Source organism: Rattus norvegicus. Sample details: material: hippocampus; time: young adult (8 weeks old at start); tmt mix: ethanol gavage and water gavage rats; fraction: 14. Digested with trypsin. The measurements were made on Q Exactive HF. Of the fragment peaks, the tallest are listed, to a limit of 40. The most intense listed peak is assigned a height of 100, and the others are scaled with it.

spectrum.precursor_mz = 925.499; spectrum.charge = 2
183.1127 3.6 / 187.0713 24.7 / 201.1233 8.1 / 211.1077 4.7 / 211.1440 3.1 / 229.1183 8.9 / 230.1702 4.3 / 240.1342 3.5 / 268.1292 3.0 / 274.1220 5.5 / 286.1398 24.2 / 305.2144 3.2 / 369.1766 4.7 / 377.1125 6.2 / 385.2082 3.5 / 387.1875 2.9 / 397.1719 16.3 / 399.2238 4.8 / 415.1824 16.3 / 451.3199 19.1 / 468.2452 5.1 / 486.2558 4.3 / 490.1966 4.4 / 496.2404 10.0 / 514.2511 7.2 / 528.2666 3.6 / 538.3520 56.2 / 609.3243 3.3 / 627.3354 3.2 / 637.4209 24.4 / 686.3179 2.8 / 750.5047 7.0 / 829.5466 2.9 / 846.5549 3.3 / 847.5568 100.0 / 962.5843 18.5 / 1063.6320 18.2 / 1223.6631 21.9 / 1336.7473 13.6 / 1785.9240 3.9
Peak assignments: y_1 +K[+304.2071] = 451.32, y_2 +S = 538.35, y_3 +V = 637.42, y_4 +L = 750.50, y_5 +P = 847.56, y_6 +D = 962.58, y_7 +T = 1063.63, y_8 +C[+57.0215] = 1223.66, y_9 +L = 1336.75, b_2 +EV = 229.12, b_3 +G = 286.14, b_4 +E = 415.18, b_5 +V = 514.25, b_6 +L = 627.34, y_5-H2O = 829.55, b_2-H2O = 211.11, b_3-H2O = 268.13, b_4-H2O = 397.17, b_5-H2O = 496.24, b_6-H2O = 609.32, a_2 = 201.12, a_4 = 387.19, a_5 = 486.26, int(GE) = 187.07, int(PL) = 211.14, int(LC[+57.0215]) = 274.12, int(C[+57.0215]TD) = 377.11, int(VGEV) = 385.21, int(GEVL) = 399.22, int(LC[+57.0215]TD) = 490.20, tag ion = 305.21
Interpretation: EVGEVLC[+57.0215]TDPLVSK[+304.2071] (high)
Calculated mass: 1848.9828 Da | Share of listed intensity explained: 93% | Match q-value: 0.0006 | Protein match: Succinate-semialdehyde dehydrogenase, mitochondrial (Aldh5a1, P51650) | Organism: Rattus norvegicus